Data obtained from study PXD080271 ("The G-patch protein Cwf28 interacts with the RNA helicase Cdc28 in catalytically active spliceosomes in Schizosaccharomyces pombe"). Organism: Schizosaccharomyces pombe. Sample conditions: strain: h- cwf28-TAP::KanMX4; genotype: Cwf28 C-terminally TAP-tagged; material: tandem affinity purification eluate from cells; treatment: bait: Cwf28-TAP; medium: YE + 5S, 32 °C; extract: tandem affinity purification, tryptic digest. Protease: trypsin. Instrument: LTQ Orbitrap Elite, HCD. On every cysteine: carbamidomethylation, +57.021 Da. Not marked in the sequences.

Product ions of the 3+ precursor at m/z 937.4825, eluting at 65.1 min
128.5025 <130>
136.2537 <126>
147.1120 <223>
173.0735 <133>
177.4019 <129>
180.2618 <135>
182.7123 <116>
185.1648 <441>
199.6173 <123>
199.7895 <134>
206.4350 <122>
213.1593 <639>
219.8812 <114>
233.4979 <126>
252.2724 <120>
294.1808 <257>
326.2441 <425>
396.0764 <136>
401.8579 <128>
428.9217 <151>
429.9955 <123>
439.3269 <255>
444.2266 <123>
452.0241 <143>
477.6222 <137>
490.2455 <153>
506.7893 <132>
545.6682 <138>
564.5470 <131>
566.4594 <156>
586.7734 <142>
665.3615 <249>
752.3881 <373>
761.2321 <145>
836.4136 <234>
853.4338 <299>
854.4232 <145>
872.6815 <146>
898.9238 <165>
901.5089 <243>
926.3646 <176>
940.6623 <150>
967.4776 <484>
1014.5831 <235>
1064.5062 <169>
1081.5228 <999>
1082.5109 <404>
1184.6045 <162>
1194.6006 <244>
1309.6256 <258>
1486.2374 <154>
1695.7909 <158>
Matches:
  LVLLGNQYLTSGNQDINNTSNGSLFK [confident]
Mods: none; Molecular formula: C122H196N34O42; Calculated mass: 2809.4246 Da; Explained intensity: 57%; Cleavages seen: 15 of 25; Protein: Pre-mRNA-splicing factor cwf11 (cwf11, O94508); Measured neutral mass: 2809.426 Da
Ion assignments: 147.1120 y1, 185.1648 a2, 213.1593 b2, 294.1808 y2, 326.2441 b3, 439.3269 b4, 665.3615 y6, 752.3881 y7, 836.4136 y8-NH3, 853.4338 y8, 898.9238 y17²⁺, 901.5089 b8, 967.4776 y9, 1014.5831 b9, 1064.5062 y10-NH3, 1081.5228 y10, 1194.6006 y11, 1309.6256 y12, 1695.7909 y16